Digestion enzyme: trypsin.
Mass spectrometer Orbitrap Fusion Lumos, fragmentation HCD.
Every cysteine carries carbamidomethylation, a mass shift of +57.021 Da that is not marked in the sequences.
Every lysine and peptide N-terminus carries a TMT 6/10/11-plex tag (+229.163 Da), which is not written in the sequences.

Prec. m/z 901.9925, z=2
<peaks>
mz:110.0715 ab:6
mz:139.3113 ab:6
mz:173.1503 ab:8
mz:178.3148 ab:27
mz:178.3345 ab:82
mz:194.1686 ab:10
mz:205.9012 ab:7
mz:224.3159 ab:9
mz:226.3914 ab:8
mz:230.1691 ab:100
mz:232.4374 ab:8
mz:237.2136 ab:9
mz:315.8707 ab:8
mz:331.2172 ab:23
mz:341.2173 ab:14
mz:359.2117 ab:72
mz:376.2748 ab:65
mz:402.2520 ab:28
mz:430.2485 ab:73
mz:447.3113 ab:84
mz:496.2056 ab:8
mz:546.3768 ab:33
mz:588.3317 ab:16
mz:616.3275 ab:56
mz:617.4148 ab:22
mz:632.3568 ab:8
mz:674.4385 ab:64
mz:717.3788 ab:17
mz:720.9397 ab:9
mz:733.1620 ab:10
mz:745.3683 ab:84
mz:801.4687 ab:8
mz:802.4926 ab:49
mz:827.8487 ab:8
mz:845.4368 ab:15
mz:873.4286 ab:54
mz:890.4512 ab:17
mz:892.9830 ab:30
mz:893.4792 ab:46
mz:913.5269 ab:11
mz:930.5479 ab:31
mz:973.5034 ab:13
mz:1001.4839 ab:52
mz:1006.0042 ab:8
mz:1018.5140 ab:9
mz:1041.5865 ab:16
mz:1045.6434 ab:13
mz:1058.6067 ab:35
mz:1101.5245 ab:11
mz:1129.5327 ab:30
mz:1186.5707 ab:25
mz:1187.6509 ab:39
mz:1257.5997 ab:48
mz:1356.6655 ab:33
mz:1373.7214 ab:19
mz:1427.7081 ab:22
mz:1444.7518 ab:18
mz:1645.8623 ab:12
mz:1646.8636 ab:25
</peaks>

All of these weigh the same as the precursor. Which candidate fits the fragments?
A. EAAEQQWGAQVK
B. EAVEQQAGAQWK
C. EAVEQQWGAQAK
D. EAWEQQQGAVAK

EAWEQQQGAVAK, choice D.

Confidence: very high
Interpreted peaks: 230.1691 tag ion, 331.2172 a1, 359.2117 b1, 376.2748 y1, 402.2520 a2, 430.2485 b2, 447.3113 y2, 546.3768 y3, 588.3317 a3, 616.3275 b3, 617.4148 y4, 674.4385 y5, 745.3683 b4, 802.4926 y6, 845.4368 a5, 873.4286 b5, 892.9830 prec-H2O++, 893.4792 prec-NH3++, 913.5269 y7-NH3, 930.5479 y7, 1001.4839 b6, 1041.5865 y8-NH3, 1058.6067 y8, 1129.5327 b7, 1186.5707 b8, 1187.6509 y9, 1257.5997 b9, 1356.6655 b10, 1373.7214 y10, 1427.7081 b11, 1444.7518 y11